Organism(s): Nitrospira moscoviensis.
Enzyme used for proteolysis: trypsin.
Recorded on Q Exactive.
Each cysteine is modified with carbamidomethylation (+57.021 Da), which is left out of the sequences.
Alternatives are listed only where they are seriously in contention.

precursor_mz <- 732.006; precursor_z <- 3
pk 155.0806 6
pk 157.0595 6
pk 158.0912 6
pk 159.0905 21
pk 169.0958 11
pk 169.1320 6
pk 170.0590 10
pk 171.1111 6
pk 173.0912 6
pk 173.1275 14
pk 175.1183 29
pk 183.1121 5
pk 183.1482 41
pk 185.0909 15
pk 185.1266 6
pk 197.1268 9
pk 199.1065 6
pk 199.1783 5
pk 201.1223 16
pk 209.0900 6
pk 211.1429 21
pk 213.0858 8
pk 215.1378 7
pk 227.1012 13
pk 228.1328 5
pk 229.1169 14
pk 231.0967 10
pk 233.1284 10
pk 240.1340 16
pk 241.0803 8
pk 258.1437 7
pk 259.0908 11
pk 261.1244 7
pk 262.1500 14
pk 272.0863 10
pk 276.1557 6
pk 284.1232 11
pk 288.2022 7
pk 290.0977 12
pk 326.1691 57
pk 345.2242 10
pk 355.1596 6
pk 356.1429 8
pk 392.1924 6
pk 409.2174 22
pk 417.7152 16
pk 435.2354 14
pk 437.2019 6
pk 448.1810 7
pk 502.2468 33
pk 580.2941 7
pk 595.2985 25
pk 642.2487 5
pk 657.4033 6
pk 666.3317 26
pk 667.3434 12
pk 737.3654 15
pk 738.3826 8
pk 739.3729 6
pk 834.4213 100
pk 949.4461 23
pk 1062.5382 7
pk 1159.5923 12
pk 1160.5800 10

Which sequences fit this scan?
SSDWTTVEEPIDPAAWFSR
Confidence in the match: 0.99

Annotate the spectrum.
y7+ 834.4213
int PID 326.1691
int PI-CO 183.1482
y1+ 175.1183
y5+ 666.3317
y4+ 595.2985
y8+ 949.4461
y3+ 409.2174
imm. W 159.0905
int PI 211.1429
int TV 201.1223
y7++ 417.7152
int PAA 240.1340
int DP-CO 185.0909
y6+ 737.3654
int VE 229.1169
y2+ 262.1500
int TV-CO 173.1275
int EP 227.1012
y10+ 1159.5923
b3+ 290.0977
int EE 259.0908
int DPA 284.1232
int PA 169.0958
int EE-CO 231.0967
b3-H2O+ 272.0863
int DP 213.0858
int EE-H2O 241.0803
int EEP 356.1429
y9+ 1062.5382
y10++ 580.2941
y1-NH3+ 158.0912
b2-H2O+ 157.0595
int DPAA 355.1596
int EP-CO 199.1065
y3-NH3+ 392.1924
int EP-H2O 209.0900
int TV-H2O 183.1121

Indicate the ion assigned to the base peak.
The peak at m/z 834.4213 is the ion y7+, which here means the last 7 residues (PAAWFSR), charge 1+.

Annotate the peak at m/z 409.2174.
It is y3+ at m/z 409.2174: the last 3 residues (FSR), charge 1+.

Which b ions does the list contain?
b3.